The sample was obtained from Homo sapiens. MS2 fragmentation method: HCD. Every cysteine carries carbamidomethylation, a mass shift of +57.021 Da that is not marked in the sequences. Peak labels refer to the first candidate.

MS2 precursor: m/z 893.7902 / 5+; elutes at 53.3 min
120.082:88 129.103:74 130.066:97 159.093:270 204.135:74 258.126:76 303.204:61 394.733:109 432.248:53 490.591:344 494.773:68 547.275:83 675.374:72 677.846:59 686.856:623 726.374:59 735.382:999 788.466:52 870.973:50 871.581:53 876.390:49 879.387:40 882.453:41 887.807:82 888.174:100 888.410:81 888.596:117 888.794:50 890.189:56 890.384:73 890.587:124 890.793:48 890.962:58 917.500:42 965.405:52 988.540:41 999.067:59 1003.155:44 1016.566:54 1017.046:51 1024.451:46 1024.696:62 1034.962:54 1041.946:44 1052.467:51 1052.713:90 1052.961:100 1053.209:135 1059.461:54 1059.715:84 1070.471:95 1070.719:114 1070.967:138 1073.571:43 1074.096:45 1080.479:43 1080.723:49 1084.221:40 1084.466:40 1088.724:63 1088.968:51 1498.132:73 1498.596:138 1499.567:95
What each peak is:
mz,ion
120.08,immonium F
129.10,y1-H2O
159.09,immonium W
204.14,y2
258.13,internal-AW
303.20,y3
394.73,y7++
432.25,y4
490.59,y14+++
494.77,y9++
547.28,y5
675.37,y6
677.85,y13-H2O++
686.86,y13++
726.37,y14-H2O++
735.38,y14++
917.50,y8
988.54,y9
Peptide: (ac)-RCQPGMFCAAWALECTHCELLSDCPPGTEAELKDEVGK
Estimated confidence: 90%
PTMs: acetylation on the N-terminus; Chemical formula: C187H290N52O63S6; Explained intensity: 50%; Backbone bonds with an ion: 10 of 37; Species: Homo sapiens; Measured neutral mass: 4463.915 Da